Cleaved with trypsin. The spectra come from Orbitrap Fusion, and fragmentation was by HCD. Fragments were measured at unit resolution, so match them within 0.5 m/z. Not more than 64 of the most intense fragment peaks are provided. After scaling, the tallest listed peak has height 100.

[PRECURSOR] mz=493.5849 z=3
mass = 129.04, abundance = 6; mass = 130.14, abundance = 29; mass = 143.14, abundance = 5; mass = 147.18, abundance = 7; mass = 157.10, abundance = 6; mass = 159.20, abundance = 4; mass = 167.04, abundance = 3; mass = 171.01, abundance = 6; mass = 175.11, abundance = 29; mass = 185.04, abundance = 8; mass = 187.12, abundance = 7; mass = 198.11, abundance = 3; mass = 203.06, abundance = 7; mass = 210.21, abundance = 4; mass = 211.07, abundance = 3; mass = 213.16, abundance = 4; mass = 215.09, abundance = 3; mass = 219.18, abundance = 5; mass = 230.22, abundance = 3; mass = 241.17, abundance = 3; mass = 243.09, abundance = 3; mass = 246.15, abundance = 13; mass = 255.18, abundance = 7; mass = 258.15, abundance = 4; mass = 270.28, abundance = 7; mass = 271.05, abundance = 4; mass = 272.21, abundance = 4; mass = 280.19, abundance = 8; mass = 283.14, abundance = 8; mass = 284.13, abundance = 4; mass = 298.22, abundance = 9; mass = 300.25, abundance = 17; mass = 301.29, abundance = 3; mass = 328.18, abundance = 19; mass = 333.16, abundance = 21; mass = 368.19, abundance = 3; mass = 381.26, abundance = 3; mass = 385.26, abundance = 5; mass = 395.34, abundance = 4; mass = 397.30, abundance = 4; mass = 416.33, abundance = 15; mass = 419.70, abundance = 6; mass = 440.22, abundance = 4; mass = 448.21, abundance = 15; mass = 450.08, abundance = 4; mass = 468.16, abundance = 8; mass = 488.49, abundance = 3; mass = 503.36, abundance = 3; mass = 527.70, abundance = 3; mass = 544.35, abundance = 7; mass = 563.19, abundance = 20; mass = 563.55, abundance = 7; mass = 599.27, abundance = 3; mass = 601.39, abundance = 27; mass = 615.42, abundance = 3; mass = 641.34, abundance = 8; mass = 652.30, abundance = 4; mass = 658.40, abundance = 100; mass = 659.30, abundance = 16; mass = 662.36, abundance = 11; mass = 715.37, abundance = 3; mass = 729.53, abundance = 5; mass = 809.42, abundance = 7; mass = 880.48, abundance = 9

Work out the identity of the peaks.
y1 175.11
y3 333.16
y4 448.21
y5 563.19
y6 662.36
y7 809.42
y8 880.48
b2 203.06
b3 300.25
b6 599.27
y1-H2O 157.10
y2-H2O 258.15
b2-H2O 185.04
b3-NH3 283.14

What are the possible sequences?
  TTPSIVAFVDDGTR, probability 99%

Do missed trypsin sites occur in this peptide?
None present.

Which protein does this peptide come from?
Uncharacterized protein (AB1Y20_008912, A0AB34K312), residues 73 to 86.